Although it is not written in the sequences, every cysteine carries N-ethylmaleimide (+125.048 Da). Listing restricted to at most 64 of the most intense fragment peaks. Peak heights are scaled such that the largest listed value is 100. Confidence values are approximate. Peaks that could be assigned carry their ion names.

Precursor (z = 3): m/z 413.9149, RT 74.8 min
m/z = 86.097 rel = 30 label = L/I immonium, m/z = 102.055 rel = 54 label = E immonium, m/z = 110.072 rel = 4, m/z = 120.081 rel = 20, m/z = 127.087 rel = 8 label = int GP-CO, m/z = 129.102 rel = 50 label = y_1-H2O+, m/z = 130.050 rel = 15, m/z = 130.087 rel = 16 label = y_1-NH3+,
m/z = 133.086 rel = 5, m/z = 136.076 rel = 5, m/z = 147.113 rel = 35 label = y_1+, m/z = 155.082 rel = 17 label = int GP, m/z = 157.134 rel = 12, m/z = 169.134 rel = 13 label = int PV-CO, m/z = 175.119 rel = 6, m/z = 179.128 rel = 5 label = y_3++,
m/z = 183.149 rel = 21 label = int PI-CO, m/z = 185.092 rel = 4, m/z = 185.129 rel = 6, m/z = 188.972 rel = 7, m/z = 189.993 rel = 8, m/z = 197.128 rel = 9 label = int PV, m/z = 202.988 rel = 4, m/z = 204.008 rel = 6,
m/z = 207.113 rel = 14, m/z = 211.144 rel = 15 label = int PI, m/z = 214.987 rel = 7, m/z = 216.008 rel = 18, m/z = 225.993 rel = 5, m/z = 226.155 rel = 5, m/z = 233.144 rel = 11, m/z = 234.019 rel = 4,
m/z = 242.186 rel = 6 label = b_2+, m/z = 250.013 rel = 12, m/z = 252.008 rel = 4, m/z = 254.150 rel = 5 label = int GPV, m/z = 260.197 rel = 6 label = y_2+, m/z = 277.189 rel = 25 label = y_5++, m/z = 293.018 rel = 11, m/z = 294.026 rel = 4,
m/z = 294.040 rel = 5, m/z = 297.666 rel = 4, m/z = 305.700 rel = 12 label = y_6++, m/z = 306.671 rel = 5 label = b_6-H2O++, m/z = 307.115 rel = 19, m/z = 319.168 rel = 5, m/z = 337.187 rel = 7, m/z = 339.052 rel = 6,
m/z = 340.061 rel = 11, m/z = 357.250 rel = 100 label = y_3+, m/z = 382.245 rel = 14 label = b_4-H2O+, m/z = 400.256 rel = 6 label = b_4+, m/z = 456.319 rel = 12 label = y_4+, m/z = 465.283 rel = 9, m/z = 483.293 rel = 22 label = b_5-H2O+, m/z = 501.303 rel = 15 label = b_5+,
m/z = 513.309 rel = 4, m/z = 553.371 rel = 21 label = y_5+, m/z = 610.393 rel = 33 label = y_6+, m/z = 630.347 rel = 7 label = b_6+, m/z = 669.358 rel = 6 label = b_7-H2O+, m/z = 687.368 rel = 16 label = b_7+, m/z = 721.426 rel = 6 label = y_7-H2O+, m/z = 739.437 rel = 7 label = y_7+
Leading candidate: KLGTTEGPVPIK
ID confidence: 99%
Calculated mass: 1238.7234 Da
Intensity explained: 69%
Measured neutral mass: 1238.723 Da
Order taken from the database: K1-L2, G3-T4

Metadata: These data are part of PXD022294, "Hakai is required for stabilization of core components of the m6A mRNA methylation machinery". The sample originates from Drosophila melanogaster. Proteins were proteolysed with trypsin. Spectra were recorded on Q Exactive Plus using HCD fragmentation.